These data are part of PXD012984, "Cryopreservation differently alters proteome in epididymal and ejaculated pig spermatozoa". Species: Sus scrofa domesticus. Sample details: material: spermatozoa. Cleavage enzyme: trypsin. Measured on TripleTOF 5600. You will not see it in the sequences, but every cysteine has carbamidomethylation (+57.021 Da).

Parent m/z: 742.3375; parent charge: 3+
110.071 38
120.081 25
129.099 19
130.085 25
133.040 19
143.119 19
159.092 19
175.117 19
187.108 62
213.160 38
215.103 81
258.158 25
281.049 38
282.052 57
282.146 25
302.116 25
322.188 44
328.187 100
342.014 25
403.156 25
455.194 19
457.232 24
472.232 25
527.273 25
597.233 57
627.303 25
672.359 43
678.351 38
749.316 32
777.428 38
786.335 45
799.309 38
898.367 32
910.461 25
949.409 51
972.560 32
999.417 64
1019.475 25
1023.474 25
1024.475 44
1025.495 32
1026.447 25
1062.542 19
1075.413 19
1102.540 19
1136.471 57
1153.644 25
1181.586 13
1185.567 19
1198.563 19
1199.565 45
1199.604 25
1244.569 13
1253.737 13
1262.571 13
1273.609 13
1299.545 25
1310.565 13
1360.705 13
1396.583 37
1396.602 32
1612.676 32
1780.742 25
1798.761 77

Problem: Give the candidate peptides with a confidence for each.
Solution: DVLVWDTPYHTVSDCDFR, probability 99%

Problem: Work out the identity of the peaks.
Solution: 175.12: y1 | 322.19: y2 | 597.23: y4 | 799.31: y6 | 898.37: y7 | 999.42: y8 | 1136.47: y9 | 1299.55: y10 | 1396.60: y11 | 749.32: y12++ | 1612.68: y13 | 1798.76: y14 | 949.41: y15++ | 215.10: b2 | 328.19: b3 | 1780.74: y14-H2O | 187.11: a2 | 213.16: internal VL | 302.12: internal WD | 110.07: imm H | 120.08: imm F | 159.09: imm W

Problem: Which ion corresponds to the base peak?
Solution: Ion: b3. m/z: 328.187. Corresponds to the first 3 residues (DVL), charge 1+.

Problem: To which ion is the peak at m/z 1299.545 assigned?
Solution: For m/z 1299.545, the assignment is y10: the last 10 residues (YHTVSDCDFR), charge 1+.

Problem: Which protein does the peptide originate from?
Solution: Acetyl-coenzyme A synthetase (ACSS1, A0A4X1V6Y3), residues 63 to 80 (not unique: other genes encoding it, 3).